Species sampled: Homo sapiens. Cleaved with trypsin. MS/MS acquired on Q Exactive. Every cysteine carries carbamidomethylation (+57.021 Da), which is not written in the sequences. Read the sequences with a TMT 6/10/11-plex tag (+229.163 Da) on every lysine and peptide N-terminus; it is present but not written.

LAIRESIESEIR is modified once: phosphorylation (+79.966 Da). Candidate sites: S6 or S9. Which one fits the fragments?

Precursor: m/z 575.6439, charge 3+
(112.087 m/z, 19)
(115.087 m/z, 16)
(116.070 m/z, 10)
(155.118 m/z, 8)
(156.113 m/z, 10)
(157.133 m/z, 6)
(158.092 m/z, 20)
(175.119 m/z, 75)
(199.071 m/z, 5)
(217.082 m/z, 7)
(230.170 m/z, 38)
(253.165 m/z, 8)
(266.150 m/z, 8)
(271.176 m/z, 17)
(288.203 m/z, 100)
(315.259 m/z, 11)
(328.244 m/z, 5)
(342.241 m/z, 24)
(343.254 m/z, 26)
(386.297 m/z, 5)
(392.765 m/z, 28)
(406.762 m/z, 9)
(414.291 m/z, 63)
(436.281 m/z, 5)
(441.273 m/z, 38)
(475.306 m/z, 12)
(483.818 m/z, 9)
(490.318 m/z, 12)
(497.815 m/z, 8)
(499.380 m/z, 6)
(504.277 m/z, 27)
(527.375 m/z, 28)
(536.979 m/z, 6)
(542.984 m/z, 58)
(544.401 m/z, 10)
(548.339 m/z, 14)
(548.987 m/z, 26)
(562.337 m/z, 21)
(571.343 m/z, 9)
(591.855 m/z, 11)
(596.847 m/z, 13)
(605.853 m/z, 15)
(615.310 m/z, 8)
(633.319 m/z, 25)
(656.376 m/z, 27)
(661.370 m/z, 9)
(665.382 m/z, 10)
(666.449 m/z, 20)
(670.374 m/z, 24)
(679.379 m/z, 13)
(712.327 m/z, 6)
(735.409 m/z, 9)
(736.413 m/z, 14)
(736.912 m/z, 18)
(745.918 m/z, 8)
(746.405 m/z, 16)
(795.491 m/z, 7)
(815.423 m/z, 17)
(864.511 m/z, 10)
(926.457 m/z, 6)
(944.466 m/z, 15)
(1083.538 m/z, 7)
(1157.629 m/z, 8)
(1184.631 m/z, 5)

The peptide is LAIRES(ph)IESEIR; the site is S6. What is seen for y(4)+ at 504.277, y(5)+ at 633.319 and y(6)+ at 746.405 fits S6 and does not fit S9.

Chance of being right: 99%
Fragment ions:
* 112.09 = immonium R-NH3
* 158.09 = y(1)-NH3+
* 175.12 = y(1)+
* 199.07 = internal-ES-H2O
* 217.08 = internal-ES
* 230.17 = whole tag
* 271.18 = y(2)-NH3+
* 288.20 = y(2)+
* 315.26 = a(1)+
* 342.24 = b(4)++
* 343.25 = b(1)+
* 386.30 = a(2)+
* 406.76 = b(5)++
* 414.29 = b(2)+
* 441.27 = b(6)-H3PO4++
* 497.82 = b(7)-H3PO4++
* 499.38 = a(3)+
* 504.28 = y(4)+
* 527.38 = b(3)+
* 542.98 = p-H3PO4+++
* 562.34 = b(8)-H3PO4++
* 605.85 = b(9)-H3PO4++
* 615.31 = y(5)-H2O+
* 633.32 = y(5)+
* 666.45 = b(4)-NH3+
* 670.37 = b(10)-H3PO4++
* 746.41 = y(6)+
* 795.49 = b(5)-NH3+
* 815.42 = y(7)-H3PO4+
* 944.47 = y(8)-H3PO4+